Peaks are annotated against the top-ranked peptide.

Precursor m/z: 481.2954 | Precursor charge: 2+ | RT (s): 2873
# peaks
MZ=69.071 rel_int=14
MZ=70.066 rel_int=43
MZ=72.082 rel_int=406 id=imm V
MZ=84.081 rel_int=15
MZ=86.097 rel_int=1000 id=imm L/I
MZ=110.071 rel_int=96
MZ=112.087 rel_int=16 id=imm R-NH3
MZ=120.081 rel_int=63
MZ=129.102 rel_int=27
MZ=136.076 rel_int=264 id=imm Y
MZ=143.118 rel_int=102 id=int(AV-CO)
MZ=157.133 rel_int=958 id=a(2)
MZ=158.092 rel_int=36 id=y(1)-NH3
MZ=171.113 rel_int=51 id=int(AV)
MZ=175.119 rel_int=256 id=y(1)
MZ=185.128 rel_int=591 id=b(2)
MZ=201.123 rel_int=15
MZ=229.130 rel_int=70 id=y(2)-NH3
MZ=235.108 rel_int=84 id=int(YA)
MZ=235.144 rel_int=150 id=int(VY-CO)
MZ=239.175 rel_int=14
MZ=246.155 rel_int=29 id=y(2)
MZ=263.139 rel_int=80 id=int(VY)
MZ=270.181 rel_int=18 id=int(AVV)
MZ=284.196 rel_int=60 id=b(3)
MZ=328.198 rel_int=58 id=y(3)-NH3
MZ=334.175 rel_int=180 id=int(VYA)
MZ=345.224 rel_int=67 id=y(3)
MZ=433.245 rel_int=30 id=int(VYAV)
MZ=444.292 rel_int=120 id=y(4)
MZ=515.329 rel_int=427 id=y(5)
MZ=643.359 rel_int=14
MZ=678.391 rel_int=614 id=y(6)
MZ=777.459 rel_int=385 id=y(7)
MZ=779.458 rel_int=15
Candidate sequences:
  AIVYAVVAR | 0.99
Bond coverage: 7 of 8
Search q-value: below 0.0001
Protein match: Vesicle-associated membrane protein 714 (VAMP714, Q9FMR5)
Taxon: Arabidopsis thaliana
Precursor neutral mass: 960.576 Da

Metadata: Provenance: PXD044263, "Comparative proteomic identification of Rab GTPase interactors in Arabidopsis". The origin of the sample is Arabidopsis thaliana. Sample conditions: strain: Col-0; material: roots; treatment: naphthyl acetic acid; dose: 5 µM; time: 3 days after treatment (17 days growth); medium: 0.3x Murashige and Skoog, 1% sucrose, liquid; extract: anti-GFP co-immunoprecipitation of crosslinked microsomes. Digestion enzyme: trypsin. Instrument of acquisition: Q Exactive.